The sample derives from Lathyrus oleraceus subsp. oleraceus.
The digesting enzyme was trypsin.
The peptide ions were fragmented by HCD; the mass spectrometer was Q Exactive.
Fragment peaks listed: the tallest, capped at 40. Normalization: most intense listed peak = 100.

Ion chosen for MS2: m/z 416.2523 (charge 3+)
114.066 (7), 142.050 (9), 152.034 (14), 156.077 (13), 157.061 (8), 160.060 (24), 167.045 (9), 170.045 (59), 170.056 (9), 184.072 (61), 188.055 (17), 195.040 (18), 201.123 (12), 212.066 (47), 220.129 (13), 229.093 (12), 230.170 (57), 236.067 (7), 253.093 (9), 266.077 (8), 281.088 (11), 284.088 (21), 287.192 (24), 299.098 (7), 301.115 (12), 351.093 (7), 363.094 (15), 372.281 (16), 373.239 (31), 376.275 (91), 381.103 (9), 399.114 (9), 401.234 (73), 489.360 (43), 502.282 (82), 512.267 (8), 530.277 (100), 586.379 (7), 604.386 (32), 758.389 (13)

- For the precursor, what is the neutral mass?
  1245.735 Da, from (m/z − 1.00728) × 3.

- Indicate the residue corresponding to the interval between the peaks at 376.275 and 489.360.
  Between the peaks lies a gap of 113.085, matching leucine or isoleucine (L/I), for which the residue mass is 113.084.

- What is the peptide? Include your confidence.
  [+229.1629]-GNELDLK[+229.1629]
Confidence: 0.99

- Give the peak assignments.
  230.17 is intact tag | 287.19 is b1 | 373.24 is a2 | 376.28 is y1 | 401.23 is b2 | 489.36 is y2 | 502.28 is a3 | 512.27 is b3-H2O | 530.28 is b3 | 586.38 is y3-H2O | 604.39 is y3 | 758.39 is b5

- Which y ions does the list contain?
  y1, y2 and y3.

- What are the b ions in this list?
  b1, b2, b3 and b5.

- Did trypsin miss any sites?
  None were missed.

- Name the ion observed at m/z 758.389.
  Assignment for m/z 758.389: b5, i.e. the first 5 residues (GNELD), charge 1+.